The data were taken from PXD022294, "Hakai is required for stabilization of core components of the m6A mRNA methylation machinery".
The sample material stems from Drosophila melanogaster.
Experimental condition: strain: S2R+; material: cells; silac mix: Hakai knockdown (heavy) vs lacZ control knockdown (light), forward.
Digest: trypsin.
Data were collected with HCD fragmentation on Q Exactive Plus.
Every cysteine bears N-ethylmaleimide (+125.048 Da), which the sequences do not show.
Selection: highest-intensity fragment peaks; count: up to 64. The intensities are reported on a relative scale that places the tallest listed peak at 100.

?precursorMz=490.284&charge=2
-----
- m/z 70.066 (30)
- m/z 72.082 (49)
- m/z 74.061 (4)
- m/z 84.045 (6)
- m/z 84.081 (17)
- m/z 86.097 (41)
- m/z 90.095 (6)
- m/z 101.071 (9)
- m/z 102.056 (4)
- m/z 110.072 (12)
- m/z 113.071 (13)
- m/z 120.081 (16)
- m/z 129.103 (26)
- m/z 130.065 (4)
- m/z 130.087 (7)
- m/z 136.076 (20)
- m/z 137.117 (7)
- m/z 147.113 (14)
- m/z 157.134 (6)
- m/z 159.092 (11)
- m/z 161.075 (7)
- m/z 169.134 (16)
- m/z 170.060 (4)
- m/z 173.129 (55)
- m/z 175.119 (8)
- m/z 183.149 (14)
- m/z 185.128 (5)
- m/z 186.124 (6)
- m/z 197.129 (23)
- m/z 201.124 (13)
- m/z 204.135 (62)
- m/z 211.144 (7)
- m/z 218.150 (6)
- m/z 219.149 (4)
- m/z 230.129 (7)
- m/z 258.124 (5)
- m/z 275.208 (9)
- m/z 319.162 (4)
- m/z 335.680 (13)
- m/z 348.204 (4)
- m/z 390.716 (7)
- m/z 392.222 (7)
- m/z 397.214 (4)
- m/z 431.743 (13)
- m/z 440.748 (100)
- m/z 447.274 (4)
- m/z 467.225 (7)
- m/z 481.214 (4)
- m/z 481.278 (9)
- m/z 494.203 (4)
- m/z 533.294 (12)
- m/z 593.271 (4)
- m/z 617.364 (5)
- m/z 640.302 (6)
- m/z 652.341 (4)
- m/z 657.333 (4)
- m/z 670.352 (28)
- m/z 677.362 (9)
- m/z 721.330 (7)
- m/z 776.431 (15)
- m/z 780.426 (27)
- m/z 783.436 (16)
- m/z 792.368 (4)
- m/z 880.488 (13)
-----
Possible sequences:
- VPIHTLDGK | 99%
Formula: C44H74N12O13
Explained intensity: 66%
Cleavages seen: 7 of 8
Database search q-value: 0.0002
Residues whose order the peaks leave open: T5-L6
Annotated peaks:
m/z 70.066: imm(P)
m/z 72.082: imm(V)
m/z 74.061: imm(T)
m/z 84.081: imm(K-NH3)
m/z 86.097: imm(L/I)
m/z 110.072: imm(H)
m/z 129.103: y(1)-H2O+
m/z 130.087: y(1)-NH3+
m/z 147.113: y(1)+
m/z 169.134: a(2)+
m/z 183.149: int. PI-CO
m/z 186.124: y(2)-H2O+
m/z 197.129: b(2)+
m/z 204.135: y(2)+
m/z 211.144: int. PI
m/z 319.162: y(3)+
m/z 335.680: y(6)++
m/z 348.204: int. PIH
m/z 392.222: y(7)++
m/z 431.743: y(8)-H2O++
m/z 440.748: y(8)++
m/z 447.274: b(4)+
m/z 467.225: int. HTLD
m/z 481.278: prec-H2O++
m/z 533.294: y(5)+
m/z 652.341: y(6)-H2O+
m/z 670.352: y(6)+
m/z 677.362: int. PIHTLD
m/z 776.431: b(7)+
m/z 783.436: y(7)+
m/z 880.488: y(8)+